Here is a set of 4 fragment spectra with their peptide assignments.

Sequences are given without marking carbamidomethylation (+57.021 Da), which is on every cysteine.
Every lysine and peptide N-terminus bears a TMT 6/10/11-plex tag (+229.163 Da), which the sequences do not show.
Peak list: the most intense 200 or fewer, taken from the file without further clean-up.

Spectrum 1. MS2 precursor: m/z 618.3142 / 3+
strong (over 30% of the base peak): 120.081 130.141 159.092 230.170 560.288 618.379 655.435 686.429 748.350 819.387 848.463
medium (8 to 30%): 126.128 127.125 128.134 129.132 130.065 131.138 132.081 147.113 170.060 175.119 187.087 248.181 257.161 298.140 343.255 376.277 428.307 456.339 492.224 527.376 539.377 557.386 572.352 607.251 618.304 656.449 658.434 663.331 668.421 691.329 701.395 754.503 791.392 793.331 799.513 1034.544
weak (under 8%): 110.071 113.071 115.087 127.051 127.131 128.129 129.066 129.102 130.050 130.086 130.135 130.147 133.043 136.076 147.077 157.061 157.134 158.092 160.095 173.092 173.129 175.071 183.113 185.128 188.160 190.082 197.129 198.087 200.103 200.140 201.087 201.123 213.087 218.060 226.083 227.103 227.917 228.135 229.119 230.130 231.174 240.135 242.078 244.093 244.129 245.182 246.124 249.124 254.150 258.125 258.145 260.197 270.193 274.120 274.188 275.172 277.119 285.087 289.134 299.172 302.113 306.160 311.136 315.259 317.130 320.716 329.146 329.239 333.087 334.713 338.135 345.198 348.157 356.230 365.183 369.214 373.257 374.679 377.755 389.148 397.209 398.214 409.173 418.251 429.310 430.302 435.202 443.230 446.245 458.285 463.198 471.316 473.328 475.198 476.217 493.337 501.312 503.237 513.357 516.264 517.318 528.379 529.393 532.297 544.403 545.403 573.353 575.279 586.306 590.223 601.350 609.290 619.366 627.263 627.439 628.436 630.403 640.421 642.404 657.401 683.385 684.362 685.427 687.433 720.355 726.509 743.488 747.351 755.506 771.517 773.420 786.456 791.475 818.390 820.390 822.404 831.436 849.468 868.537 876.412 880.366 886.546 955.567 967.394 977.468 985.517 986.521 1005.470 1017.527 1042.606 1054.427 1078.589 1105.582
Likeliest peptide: DTNMGAWFEAQVVR (prob. 99%)
Monoisotopic mass: 1851.9141 Da
Error: +3.6 ppm
Bond coverage: 13 of 13
Neutral mass: 1851.921 Da
Matched peaks: 120.081: immonium F; 126.128: tag reporter; 127.125: tag reporter; 127.131: tag reporter; 128.129: tag reporter; 128.134: tag reporter; 129.066: int GA; 129.132: tag reporter; 130.135: tag reporter; 130.141: tag reporter; 130.147: tag reporter; 131.138: tag reporter; 158.092: y1-NH3; 159.092: immonium W; 160.095: immonium W iso1; 173.092: int EA-CO; 175.119: y1; 200.103: int AQ; 200.140: int QV-CO; 201.087: int EA; 228.135: int QV; 230.130: int AW-CO; 230.170: tag ion; 231.174: tag ion iso1; 249.124: int FE-CO; 257.161: y2-NH3; 258.125: int AW; 274.188: y2; 277.119: int FE; 299.172: int AQV; 311.136: int EAQ-H2O; 329.146: int EAQ; 345.198: b1; 348.157: int FEA; 356.230: y3-NH3; 373.257: y3; 418.251: a2; 446.245: b2; 463.198: int WFE; 476.217: int FEAQ; 501.312: y4; 532.297: a3; 560.288: b3; 572.352: y5; 573.353: y5 iso1; 663.331: a4; 683.385: y6-H2O; 684.362: y6-NH3; 691.329: b4; 701.395: y6; 720.355: a5; 748.350: b5; 791.392: a6; 819.387: b6; 820.390: b6 iso1; 831.436: y7-NH3; 848.463: y7; 849.468: y7 iso1; 977.468: a7; 1005.470: b7; 1034.544: y8; 1105.582: y9

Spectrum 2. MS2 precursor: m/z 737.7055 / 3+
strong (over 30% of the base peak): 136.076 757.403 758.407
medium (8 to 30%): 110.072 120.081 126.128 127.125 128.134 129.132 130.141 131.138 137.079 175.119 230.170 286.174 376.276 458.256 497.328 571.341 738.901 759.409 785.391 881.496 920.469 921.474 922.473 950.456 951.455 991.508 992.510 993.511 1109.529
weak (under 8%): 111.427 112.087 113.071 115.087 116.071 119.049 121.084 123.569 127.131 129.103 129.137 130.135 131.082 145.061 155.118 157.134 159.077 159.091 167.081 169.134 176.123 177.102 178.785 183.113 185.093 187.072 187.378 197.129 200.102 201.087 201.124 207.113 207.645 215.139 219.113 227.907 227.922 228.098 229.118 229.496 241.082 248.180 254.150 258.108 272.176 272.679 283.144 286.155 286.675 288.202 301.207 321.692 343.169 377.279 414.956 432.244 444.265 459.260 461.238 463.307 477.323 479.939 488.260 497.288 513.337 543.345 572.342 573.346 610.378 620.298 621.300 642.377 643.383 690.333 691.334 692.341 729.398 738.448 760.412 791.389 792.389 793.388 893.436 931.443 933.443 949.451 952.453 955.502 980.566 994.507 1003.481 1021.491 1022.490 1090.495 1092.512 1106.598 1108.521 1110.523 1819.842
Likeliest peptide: NNIADYALSAGTTAMNAQR (prob. 99%)
Monoisotopic mass: 2210.0953 Da
Error: -0.3 ppm
Bond coverage: 11 of 18
Neutral mass: 2210.095 Da
Matched peaks: 112.087: immonium R-NH3; 126.128: tag reporter; 127.125: tag reporter; 127.131: tag reporter; 128.134: tag reporter; 129.132: tag reporter; 129.137: tag reporter; 130.135: tag reporter; 130.141: tag reporter; 131.138: tag reporter; 136.076: immonium Y; 137.079: immonium Y iso1; 175.119: y1; 176.123: y1 iso1; 230.170: tag ion; 286.155: y2-NH3; 458.256: b2; 459.260: b2 iso1; 488.260: y4; 543.345: a3; 571.341: b3; 572.342: b3 iso1; 573.346: b3 iso2; 642.377: b4; 690.333: y6; 757.403: b5; 758.407: b5 iso1; 759.409: b5 iso2; 760.412: b5 iso3; 791.389: y7; 920.469: b6; 931.443: y9-H2O; 949.451: y9; 991.508: b7; 1090.495: y11-NH3

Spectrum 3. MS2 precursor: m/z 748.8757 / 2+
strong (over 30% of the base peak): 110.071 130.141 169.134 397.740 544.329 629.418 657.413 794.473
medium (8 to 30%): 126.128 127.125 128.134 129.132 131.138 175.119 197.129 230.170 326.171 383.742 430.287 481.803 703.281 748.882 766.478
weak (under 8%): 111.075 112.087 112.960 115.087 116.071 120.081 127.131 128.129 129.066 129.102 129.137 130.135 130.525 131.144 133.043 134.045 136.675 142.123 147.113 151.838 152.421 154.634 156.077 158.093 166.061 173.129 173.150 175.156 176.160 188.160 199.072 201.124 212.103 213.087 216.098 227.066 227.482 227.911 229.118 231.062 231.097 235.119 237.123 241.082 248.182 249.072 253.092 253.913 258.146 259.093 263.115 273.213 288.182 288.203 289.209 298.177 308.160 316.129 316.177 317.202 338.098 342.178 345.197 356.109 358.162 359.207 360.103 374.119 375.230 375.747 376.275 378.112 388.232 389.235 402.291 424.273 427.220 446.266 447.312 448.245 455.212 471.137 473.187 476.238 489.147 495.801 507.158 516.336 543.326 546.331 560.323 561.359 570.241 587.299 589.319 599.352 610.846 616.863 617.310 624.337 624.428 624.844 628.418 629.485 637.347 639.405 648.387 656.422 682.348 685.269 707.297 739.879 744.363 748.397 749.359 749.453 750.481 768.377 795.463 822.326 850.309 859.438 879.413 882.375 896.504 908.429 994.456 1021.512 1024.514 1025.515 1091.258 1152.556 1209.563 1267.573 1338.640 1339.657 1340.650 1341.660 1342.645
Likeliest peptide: DMLCTGSQSLR (prob. 90%)
Monoisotopic mass: 1495.7326 Da
Error: +2.8 ppm
Bond coverage: 7 of 10
Neutral mass: 1495.737 Da
Matched peaks: 112.087: immonium R-NH3; 126.128: tag reporter; 127.125: tag reporter; 127.131: tag reporter; 128.129: tag reporter; 128.134: tag reporter; 129.132: tag reporter; 129.137: tag reporter; 130.135: tag reporter; 130.141: tag reporter; 131.138: tag reporter; 131.144: tag reporter; 133.043: immonium C(cam); 158.093: y1-NH3; 175.119: y1; 230.170: tag ion; 288.203: y2; 289.209: y2 iso1; 317.202: a1; 345.197: b1; 375.230: y3; 448.245: a2; 476.238: b2; 589.319: b3; 739.879: precursor-H2O++; 908.429: y8; 994.456: b7; 1021.512: y9; 1152.556: y10

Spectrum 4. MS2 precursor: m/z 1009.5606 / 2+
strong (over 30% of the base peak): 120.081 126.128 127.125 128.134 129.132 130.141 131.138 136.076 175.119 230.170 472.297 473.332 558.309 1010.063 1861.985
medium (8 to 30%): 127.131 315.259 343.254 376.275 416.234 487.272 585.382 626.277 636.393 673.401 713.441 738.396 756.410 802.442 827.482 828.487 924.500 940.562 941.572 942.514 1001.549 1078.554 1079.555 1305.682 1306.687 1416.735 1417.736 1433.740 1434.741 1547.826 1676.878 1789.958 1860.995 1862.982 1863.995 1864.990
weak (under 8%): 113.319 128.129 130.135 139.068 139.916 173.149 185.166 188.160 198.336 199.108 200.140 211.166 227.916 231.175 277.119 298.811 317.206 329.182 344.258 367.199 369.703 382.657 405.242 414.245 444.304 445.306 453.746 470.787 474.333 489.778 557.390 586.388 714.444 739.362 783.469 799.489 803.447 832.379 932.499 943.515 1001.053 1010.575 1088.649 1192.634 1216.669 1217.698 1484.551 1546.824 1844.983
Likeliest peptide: IEIQNIFEEAQSLVR (prob. 99%)
Monoisotopic mass: 2017.1047 Da
Error: +1.0 ppm
Bond coverage: 9 of 14
Neutral mass: 2017.107 Da
Matched peaks: 120.081: immonium F; 126.128: tag reporter; 127.125: tag reporter; 127.131: tag reporter; 128.129: tag reporter; 128.134: tag reporter; 129.132: tag reporter; 130.135: tag reporter; 130.141: tag reporter; 131.138: tag reporter; 175.119: y1; 230.170: tag ion; 231.175: tag ion iso1; 315.259: a1; 329.182: int QSL; 343.254: b1; 344.258: b1 iso1; 444.304: a2; 445.306: a2 iso1; 472.297: b2; 557.390: a3; 585.382: b3; 586.388: b3 iso1; 673.401: y6; 713.441: b4; 714.444: b4 iso1; 799.489: a5; 802.442: y7; 803.447: y7 iso1; 827.482: b5; 828.487: b5 iso1; 940.562: b6; 941.572: b6 iso1; 1001.053: precursor-NH3++; 1078.554: y9; 1079.555: y9 iso1; 1216.669: b8; 1305.682: y11; 1433.740: y12; 1434.741: y12 iso1; 1546.824: y13

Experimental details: Organism of origin: Homo sapiens. Conditions of this sample: strain: HEK293; material: cell lysate; treatment: anti-myc co-immunoprecipitation (PMP22 bait); extract: anti-myc immunoprecipitate; method: TMT 6-plex, MudPIT LC-MS/MS. Proteolysis was carried out with trypsin. Note that fragmentation was by HCD.